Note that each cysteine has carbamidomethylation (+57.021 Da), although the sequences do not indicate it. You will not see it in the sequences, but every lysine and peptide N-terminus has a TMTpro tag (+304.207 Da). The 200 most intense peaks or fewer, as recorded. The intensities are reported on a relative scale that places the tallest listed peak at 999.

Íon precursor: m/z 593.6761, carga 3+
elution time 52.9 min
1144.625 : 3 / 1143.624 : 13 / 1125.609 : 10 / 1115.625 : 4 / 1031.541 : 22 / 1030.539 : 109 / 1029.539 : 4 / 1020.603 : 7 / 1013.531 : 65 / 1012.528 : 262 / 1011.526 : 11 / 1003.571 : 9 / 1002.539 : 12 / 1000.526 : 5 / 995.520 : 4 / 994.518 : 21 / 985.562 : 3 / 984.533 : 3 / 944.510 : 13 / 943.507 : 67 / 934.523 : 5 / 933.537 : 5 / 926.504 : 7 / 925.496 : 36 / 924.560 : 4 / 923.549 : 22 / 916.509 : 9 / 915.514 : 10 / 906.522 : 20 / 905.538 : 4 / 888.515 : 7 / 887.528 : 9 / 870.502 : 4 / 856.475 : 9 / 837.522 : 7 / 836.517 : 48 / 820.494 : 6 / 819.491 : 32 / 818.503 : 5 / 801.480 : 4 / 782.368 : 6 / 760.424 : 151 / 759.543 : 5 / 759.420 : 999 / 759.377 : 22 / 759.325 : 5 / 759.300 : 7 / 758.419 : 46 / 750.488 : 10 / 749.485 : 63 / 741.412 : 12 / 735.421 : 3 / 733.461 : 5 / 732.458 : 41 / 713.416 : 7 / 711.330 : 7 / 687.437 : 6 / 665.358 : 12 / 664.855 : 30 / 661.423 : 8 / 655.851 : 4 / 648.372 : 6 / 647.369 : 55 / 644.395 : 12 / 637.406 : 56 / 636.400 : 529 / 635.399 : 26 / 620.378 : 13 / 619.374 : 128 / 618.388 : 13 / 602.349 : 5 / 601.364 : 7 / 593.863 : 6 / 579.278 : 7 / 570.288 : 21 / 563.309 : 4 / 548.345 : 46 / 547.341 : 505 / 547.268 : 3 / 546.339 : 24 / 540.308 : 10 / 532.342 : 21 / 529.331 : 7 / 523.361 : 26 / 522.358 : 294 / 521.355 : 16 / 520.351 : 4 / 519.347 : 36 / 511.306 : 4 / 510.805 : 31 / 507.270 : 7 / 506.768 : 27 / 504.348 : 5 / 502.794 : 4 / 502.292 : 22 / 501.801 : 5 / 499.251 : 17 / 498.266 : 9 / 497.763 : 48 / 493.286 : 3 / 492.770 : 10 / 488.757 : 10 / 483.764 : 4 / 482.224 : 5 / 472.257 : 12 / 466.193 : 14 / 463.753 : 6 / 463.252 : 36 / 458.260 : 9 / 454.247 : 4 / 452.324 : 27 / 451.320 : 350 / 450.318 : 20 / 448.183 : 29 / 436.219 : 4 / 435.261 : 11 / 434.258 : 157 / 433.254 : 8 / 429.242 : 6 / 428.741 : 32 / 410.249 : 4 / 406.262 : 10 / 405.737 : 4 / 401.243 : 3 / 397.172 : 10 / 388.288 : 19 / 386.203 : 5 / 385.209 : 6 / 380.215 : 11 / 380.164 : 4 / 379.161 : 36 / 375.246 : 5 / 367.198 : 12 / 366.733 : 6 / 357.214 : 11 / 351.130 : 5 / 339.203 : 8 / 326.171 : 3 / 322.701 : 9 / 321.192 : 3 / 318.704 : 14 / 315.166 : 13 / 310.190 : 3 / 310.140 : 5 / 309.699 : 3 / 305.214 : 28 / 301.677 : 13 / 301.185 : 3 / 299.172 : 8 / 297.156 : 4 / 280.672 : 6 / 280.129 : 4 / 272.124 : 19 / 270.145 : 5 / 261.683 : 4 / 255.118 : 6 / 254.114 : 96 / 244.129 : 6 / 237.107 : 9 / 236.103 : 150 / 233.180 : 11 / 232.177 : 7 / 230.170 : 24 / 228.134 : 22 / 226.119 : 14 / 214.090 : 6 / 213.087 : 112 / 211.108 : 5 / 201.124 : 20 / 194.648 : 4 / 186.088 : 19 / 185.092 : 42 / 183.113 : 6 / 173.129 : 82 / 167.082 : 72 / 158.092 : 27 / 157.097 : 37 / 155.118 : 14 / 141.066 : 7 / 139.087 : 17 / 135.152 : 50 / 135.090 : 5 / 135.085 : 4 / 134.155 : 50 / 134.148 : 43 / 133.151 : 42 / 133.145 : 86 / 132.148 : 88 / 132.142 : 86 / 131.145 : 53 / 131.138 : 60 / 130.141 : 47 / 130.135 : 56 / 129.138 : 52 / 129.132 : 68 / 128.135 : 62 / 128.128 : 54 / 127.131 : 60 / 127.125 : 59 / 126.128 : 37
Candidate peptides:
  EIPDPSSINAK, 0.99
Modified residues: only the fixed ones; Molecular formula: C66[13C]14H133N15[15N]4O25; Calculated mass: 1778.0071 Da; Precursor mass error: -0.4 ppm; Intensity explained: 84%; Backbone bonds with an ion: 10 of 10; Species: Mus musculus; Measured neutral mass: 1778.006 Da
Peaks accounted for:
126.128,tag reporter
127.125,tag reporter
127.131,tag reporter
128.128,tag reporter
128.135,tag reporter
129.132,tag reporter
129.138,tag reporter
130.135,tag reporter
130.141,tag reporter
131.138,tag reporter
131.145,tag reporter
132.142,tag reporter
132.148,tag reporter
133.145,tag reporter
133.151,tag reporter
134.148,tag reporter
134.155,tag reporter
135.152,tag reporter
157.097,internal PS-CO
158.092,internal NA-CO
167.082,internal PS-H2O
173.129,internal SI-CO
183.113,internal SI-H2O
185.092,internal PS
186.088,internal NA
201.124,internal SI
213.087,internal PD
214.090,internal PD iso1
228.134,internal IN
254.114,internal PSS-H2O
255.118,internal PSS-H2O iso1
261.683,y2^2
272.124,internal PSS
297.156,internal SIN-H2O
299.172,internal INA
305.214,whole tag
310.140,internal PDP
310.190,y3-NH3^2
315.166,internal SIN
318.704,y3^2
326.171,internal IPD
366.733,y4-NH3^2
375.246,y4^2
385.209,internal PSSI
386.203,internal SINA
397.172,internal PDPS
406.262,a1
410.249,y5-NH3^2
434.258,b1
435.261,b1 iso1
451.320,y1
452.324,y1 iso1
499.251,internal PSSIN
501.801,y7-H2O^2
502.292,y7-NH3^2
502.794,y7-NH3^2 iso1
504.348,y2-H2O
510.805,y7^2
511.306,y7^2 iso1
519.347,a2
520.351,a2 iso1
522.358,y2
523.361,y2 iso1
529.331,b2-H2O
547.341,b2
548.345,b2 iso1
570.288,internal PSSINA
618.388,y3-H2O
619.374,y3-NH3
620.378,y3-NH3 iso1
636.400,y3
637.406,y3 iso1
644.395,b3
732.458,y4-NH3
733.461,y4-NH3 iso1
741.412,b4-H2O
749.485,y4
750.488,y4 iso1
759.420,b4
760.424,b4 iso1
818.503,y5-H2O
819.491,y5-NH3
820.494,y5-NH3 iso1
836.517,y5
837.522,y5 iso1
856.475,b5
905.538,y6-H2O
906.522,y6-NH3
915.514,a6
923.549,y6
924.560,y6 iso1
925.496,b6-H2O
926.504,b6-H2O iso1
943.507,b6
944.510,b6 iso1
1002.539,a7
1003.571,y7-NH3
1012.528,b7-H2O
1013.531,b7-H2O iso1
1020.603,y7
1030.539,b7
1031.541,b7 iso1
1115.625,a8
1125.609,b8-H2O
1143.624,b8
1144.625,b8 iso1

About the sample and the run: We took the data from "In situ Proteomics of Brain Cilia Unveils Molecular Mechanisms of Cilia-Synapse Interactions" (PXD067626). The sample is from Mus musculus. Experimental condition: extract: streptavidin-enriched biotinylated proteins; fraction: fraction 5. Digestion: trypsin. These are HCD spectra.